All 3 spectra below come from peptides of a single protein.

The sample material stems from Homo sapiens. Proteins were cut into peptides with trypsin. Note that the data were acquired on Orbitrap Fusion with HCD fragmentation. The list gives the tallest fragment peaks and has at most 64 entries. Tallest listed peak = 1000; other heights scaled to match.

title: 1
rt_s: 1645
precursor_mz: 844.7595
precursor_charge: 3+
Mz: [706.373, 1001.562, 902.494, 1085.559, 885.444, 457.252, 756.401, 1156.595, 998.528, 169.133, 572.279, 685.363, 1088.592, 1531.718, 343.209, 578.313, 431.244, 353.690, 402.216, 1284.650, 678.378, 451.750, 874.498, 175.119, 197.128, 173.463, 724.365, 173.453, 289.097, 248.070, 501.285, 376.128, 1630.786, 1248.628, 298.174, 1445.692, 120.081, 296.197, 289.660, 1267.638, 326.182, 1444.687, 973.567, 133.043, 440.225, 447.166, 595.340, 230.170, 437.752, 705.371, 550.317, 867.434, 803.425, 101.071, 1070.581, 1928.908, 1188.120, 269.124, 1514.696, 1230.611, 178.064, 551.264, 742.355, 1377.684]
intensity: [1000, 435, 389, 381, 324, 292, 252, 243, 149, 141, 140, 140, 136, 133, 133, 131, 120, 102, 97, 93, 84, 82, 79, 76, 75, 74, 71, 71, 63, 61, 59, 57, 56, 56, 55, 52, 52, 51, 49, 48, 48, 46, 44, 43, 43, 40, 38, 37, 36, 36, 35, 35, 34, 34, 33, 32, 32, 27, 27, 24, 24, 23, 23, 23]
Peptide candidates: {"[+229.1629]-SNFQPVVSC[+57.0215]QASLEALDNPAR": "99%"}
Fragment ions:
mz,ion
101.071,Q immonium
120.081,F immonium
133.043,C(cam) immonium
169.133,PV-CO internal
175.119,y1
197.128,PV internal
230.170,tag ion
248.070,SC[+57.0215] internal
289.097,C[+57.0215]Q internal
296.197,PVV internal
326.182,y3-NH3
343.209,y3
376.128,SC[+57.0215]Q internal
431.244,b2
440.225,y4-NH3
447.166,SC[+57.0215]QA internal
457.252,y4
550.317,a3
572.279,y5
578.313,b3
678.378,a4
685.363,y6
706.373,b4
756.401,y7
803.425,b5
867.434,y8-H2O
874.498,a6
885.444,y8
902.494,b6
973.567,a7
998.528,y9
1001.562,b7
1070.581,b8-H2O
1085.559,y10
1088.592,b8
1156.595,y11
1230.611,b9-H2O
1248.628,b9
1267.638,y12-NH3
1284.650,y12
1444.687,y13
1445.692,y13 M+1
1514.696,y14-NH3
1531.718,y14
1630.786,y15

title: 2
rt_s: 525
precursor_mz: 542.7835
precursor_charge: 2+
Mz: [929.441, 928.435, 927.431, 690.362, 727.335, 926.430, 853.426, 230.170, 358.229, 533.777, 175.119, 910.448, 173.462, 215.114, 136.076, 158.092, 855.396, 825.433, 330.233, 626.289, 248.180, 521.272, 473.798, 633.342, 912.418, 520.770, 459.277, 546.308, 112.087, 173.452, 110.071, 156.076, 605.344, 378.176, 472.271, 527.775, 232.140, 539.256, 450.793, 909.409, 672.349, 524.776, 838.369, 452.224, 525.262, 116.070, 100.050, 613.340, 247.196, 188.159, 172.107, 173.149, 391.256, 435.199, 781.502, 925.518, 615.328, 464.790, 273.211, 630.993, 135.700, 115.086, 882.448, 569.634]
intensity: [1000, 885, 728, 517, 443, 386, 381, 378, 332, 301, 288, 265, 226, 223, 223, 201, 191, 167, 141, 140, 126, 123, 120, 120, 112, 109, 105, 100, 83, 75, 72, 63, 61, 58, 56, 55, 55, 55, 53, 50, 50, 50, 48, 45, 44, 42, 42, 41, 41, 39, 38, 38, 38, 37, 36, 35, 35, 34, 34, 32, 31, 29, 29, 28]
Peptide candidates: {"[+229.1629]-QTSSGYGR": "99%"}
Fragment ions:
mz,ion
112.087,R-NH3 immonium
136.076,Y immonium
158.092,y1-NH3
175.119,y1
215.114,y2-NH3
230.170,tag ion
232.140,y2
330.233,a1
358.229,b1
378.176,y3-NH3
435.199,y4-NH3
452.224,y4
459.277,b2
533.777,precursor-H2O++
539.256,y5
546.308,b3
605.344,a4
615.328,b4-H2O
626.289,y6
633.342,b4
672.349,b5-H2O
690.362,b5
727.335,y7
825.433,a6
853.426,b6
882.448,a7
910.448,b7

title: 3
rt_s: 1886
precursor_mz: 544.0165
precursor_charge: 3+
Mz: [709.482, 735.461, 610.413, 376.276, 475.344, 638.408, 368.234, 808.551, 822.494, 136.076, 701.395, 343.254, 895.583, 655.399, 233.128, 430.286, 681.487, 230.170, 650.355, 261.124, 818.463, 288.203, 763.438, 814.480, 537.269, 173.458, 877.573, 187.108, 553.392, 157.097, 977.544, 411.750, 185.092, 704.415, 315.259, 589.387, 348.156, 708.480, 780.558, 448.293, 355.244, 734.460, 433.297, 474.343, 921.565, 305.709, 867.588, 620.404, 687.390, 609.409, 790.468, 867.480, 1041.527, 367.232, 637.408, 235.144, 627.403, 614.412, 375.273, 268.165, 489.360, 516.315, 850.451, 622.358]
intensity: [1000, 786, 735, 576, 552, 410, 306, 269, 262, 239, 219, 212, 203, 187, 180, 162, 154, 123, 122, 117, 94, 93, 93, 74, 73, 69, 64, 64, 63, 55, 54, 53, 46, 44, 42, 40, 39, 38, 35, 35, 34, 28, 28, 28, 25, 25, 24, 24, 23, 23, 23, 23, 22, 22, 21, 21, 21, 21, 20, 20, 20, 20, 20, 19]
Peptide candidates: {"[+229.1629]-LPLGVVSPYVK[+229.1629]": "99%"}
Fragment ions:
mz,ion
136.076,Y immonium
157.097,GV internal
185.092,SP internal
187.108,VS internal
230.170,tag ion
233.128,PY-CO internal
261.124,PY internal
268.165,PLG internal
315.259,a1
343.254,b1
348.156,SPY internal
367.232,PLGV internal
368.234,y4++
376.276,y1
411.750,y5++
475.344,y2
553.392,b3
610.413,b4
638.408,y3
681.487,a5
709.482,b5
735.461,y4
780.558,a6
808.551,b6
822.494,y5
867.588,a7
877.573,b7-H2O
895.583,b7
921.565,y6
Another precursor seems to contribute: [+229.1629]-SIPQYLGQLDIR, charge 3, m/z 544.65; its peaks: y2 288.203, b2 430.286, y4 516.315, b4 655.399, y6 701.395, y7 814.480, b5 818.463, y8 977.544

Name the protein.
Stabilizer of axonemal microtubules 4 (SAXO4, Q7Z5V6).

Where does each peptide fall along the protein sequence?
LPLGVVSPYVK (5-15), SNFQPVVSCQASLEALDNPAR (55-75), QTSSGYGR (109-116).

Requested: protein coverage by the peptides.
40 of 425 residues, which is 9%.